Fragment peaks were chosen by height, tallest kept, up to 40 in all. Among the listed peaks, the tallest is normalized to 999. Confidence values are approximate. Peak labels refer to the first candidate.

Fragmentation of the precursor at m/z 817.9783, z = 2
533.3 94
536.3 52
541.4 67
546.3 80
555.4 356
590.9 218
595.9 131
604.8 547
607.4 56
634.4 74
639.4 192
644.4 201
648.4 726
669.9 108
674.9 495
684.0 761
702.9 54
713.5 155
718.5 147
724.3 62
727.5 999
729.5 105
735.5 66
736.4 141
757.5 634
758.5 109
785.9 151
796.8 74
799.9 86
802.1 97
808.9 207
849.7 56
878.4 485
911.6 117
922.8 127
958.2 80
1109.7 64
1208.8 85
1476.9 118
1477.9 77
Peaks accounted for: b7++ at 555.4, b8++ at 604.8, b2 at 644.4, b9++ at 648.4, y11++ at 674.9, b10++ at 684.0, y7 at 724.3, b11++ at 727.5, a3 at 729.5, b3 at 757.5, b3 isotope at 758.5, prec-H2O++ at 808.9, y9 at 878.4, b5 at 911.6, b7 at 1109.7, b8 at 1208.8
First choice: (tmt)-GK(tmt)LPGPTVSASY
Probability: 99%
Modifications: a TMT 6/10/11-plex tag on the N-terminus and a TMT 6/10/11-plex tag on K2
Molecular formula: C69[13C]8H125N15[15N]2O21
Calculated mass: 1633.9445 Da
Precursor error: -1.5 ppm
Bond coverage: 9 of 11
Precursor neutral mass: 1633.942 Da

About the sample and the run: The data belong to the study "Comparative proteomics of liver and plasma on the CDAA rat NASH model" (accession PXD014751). The sample was prepared from Rattus norvegicus. Experimental condition: strain: Han Wistar (RjHan:WI); time: 12 weeks on diet; diet: CDAA and CSAA animals mixed in one TMT plex. The peptides result from digestion with trypsin. Acquisition details: instrument Orbitrap Fusion Lumos, fragmentation CID. Fragment m/z values are accurate only to about 0.5.